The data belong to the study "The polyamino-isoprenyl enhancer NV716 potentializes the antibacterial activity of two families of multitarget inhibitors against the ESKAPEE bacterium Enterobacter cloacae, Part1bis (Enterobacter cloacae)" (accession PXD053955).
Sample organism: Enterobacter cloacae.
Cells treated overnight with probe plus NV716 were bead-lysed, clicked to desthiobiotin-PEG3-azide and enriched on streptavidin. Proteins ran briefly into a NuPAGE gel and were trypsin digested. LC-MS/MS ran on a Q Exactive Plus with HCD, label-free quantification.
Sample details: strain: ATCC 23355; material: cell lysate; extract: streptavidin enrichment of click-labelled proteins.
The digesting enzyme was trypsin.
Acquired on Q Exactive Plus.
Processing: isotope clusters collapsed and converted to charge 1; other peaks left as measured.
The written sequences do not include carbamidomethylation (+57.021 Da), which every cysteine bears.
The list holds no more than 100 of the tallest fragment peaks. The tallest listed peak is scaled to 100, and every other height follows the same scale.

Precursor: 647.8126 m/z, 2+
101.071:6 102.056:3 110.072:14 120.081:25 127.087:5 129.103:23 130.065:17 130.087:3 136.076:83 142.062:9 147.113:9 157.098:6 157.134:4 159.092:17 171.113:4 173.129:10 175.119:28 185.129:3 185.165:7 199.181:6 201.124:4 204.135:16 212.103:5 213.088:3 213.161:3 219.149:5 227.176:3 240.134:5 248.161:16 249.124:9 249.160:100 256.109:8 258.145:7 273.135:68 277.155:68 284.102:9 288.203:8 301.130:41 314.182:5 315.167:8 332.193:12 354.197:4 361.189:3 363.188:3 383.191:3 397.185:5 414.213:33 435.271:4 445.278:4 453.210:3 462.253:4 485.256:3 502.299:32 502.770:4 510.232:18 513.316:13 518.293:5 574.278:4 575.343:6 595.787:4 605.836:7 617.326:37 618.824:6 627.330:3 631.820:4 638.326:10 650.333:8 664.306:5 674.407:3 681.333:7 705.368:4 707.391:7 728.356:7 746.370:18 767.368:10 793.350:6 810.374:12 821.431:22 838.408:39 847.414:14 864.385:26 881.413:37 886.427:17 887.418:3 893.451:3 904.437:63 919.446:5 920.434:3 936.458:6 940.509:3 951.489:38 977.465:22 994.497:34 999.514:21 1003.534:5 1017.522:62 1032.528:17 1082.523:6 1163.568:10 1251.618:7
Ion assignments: y1 = 175.119; y3 = 453.210; y4 = 510.232; y5 = 681.333; y6 = 810.374; y7 = 881.413; y8 = 994.497; b2 = 301.130; b3 = 414.213; b4 = 485.256; y5-NH3 = 664.306; y6-NH3 = 793.350; y7-NH3 = 864.385; y8-NH3 = 977.465; b2-NH3 = 284.102; b3-NH3 = 397.185; a2 = 273.135; imm(E) = 102.056; imm(Y) = 136.076; imm(W) = 159.092
Best match: NWLAEK[+43.0058]GYDR - strong, 90%
PTMs: carbamylation on K6
Error: +0.3 ppm
Share of listed intensity explained: 32%
Cleavages seen: 7 of 9
Neutral mass: 1293.611 Da